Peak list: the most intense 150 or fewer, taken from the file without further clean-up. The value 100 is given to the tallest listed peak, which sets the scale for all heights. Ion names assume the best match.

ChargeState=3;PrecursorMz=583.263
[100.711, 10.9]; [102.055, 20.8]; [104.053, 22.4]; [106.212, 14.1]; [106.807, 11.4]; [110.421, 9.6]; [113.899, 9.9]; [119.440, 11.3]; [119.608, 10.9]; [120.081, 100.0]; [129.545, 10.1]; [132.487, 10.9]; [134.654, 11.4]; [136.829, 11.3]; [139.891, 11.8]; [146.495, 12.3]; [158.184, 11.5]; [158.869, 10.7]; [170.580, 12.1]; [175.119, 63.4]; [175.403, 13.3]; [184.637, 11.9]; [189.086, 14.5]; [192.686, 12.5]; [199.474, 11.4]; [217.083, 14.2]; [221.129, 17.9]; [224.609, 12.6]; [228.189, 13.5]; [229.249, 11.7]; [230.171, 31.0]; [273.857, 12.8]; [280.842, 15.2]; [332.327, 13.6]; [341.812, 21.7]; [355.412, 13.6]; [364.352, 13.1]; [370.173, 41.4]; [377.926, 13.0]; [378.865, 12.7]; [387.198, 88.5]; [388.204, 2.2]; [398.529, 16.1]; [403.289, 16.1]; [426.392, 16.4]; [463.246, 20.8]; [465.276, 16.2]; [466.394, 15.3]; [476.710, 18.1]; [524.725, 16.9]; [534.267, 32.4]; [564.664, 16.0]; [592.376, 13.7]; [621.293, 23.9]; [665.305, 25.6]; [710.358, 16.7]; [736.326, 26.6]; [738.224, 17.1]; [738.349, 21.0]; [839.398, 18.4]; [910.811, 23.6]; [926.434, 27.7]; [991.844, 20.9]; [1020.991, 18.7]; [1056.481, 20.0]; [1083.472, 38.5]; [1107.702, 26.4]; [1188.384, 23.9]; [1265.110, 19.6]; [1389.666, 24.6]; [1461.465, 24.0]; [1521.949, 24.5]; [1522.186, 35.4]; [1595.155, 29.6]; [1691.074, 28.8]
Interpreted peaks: 120.08 [immonium F], 387.20 [y3], 175.12 [y1], 370.17 [y3-NH3], 1083.47 [b9], 534.27 [y4], 736.33 [b6], 665.31 [y5], 621.29 [b5], 104.05 [immonium M], 102.06 [immonium E], 189.09 [a2], 217.08 [b2], 388.20 [y3 isotope]
Best match: TDTFRDFAEMFPDR 99%
Mods: none
Explained intensity: 34%
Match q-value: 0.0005
From protein: Alpha-1,4 glucan phosphorylase (MGAL_10B047227, A0A8B6CW94)
Position in protein: 467-480
Organism: Mytilus galloprovincialis
Measured neutral mass: 1746.767 Da

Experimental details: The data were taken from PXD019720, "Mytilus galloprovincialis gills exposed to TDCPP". The sample under study is from Mytilus galloprovincialis. The sample: run type: fraction series; material: gills; mixed conditions: control, solvent control (acetone) and TDCPP 10 µg/L at 7 and 28 days; extract: high pH reversed-phase peptide fraction; fraction: fraction 3. The peptides result from digestion with trypsin. The measurements were made on LTQ Orbitrap Elite.